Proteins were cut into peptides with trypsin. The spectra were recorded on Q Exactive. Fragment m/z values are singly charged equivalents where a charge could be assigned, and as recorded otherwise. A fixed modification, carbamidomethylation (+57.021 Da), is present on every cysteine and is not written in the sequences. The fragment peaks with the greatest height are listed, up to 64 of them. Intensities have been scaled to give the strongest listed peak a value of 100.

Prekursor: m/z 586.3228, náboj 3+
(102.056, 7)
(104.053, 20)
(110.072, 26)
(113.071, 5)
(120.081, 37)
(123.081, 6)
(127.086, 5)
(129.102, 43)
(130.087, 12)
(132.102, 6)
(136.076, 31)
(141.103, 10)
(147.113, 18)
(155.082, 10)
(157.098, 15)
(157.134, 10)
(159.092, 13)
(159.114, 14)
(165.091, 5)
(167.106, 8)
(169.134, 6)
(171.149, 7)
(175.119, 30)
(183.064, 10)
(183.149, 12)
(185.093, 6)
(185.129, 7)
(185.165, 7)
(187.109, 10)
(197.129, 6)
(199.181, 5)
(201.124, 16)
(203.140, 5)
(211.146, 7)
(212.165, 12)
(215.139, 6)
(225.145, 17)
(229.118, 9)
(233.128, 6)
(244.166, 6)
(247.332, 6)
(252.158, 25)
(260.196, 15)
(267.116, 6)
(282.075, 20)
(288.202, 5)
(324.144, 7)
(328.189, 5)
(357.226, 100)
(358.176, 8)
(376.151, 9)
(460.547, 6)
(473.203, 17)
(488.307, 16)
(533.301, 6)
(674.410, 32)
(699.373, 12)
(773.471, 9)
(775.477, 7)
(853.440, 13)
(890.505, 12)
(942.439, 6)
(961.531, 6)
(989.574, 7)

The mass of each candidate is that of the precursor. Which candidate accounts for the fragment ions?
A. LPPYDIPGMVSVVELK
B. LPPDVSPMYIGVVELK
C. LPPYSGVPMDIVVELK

Option A.

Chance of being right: 0.99
Peaks accounted for:
ion	m/z
Imm-E	102.056
Imm-M	104.053
y1-H2O	129.102
y1-NH3	130.087
Imm-Y	136.076
y1	147.113
a2	183.149
b2	211.146
y2	260.196
int. VVE	328.189
int. PPY	358.176
int. PYD	376.151
int. PPYD	473.203
y4	488.307
y6	674.410
b6	699.373
y7	773.471
b8	853.440
y9	961.531